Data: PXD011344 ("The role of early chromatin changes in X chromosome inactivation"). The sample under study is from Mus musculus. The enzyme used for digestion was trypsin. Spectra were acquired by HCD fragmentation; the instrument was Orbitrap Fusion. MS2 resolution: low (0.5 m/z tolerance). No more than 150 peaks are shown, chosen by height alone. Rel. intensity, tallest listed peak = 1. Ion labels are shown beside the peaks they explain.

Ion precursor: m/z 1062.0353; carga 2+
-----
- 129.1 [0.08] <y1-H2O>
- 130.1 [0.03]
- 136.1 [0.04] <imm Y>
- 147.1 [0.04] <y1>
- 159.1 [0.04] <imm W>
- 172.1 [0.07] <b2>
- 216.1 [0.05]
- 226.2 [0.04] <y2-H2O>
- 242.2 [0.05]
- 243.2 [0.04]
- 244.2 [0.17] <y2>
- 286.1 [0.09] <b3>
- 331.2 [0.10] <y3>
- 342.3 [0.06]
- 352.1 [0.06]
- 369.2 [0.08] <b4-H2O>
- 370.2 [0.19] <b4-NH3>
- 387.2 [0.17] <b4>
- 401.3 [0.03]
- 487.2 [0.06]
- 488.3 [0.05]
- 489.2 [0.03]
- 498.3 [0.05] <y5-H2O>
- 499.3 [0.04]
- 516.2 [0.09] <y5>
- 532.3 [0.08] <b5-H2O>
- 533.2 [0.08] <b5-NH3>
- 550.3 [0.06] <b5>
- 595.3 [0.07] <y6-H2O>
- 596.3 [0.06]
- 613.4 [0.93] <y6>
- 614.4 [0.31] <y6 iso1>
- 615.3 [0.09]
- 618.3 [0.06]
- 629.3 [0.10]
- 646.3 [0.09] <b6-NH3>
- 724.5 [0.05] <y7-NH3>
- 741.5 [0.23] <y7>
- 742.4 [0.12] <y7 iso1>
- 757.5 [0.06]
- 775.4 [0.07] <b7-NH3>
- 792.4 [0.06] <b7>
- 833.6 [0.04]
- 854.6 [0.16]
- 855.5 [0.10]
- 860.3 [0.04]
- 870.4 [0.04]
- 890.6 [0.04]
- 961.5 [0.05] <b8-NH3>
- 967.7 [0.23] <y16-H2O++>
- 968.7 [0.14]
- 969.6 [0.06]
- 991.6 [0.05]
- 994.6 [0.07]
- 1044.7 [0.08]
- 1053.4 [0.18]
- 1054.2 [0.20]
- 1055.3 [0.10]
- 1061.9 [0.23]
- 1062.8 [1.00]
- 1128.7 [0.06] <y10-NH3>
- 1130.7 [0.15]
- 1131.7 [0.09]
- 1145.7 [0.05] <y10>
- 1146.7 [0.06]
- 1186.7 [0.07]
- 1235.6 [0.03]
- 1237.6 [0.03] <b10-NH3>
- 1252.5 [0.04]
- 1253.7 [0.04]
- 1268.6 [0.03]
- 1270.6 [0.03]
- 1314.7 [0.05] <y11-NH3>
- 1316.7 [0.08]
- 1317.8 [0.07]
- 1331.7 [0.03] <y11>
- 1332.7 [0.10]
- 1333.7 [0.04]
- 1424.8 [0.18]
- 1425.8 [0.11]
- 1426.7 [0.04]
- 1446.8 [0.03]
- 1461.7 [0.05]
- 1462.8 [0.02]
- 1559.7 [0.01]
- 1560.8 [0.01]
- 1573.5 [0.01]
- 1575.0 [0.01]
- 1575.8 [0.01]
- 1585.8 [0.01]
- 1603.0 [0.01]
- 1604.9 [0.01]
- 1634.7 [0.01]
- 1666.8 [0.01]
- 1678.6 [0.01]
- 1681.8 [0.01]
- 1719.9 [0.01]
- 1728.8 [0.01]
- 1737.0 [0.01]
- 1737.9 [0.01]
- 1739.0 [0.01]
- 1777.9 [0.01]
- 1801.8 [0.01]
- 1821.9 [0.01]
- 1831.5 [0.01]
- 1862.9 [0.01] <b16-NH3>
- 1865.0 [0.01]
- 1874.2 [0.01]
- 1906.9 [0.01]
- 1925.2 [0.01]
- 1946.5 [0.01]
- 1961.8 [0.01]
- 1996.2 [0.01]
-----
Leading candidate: NGNTYLEWYLQKPGQSPK
Match confidence: 0.98
Precursor error: +3.6 ppm; Explained intensity: 45%; Bond coverage: 12 of 17; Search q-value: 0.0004; Observed mass: 2122.056 Da; Residues whose order the peaks leave open: N1-G2, L6-E7, Y9-Q11, G14-Q15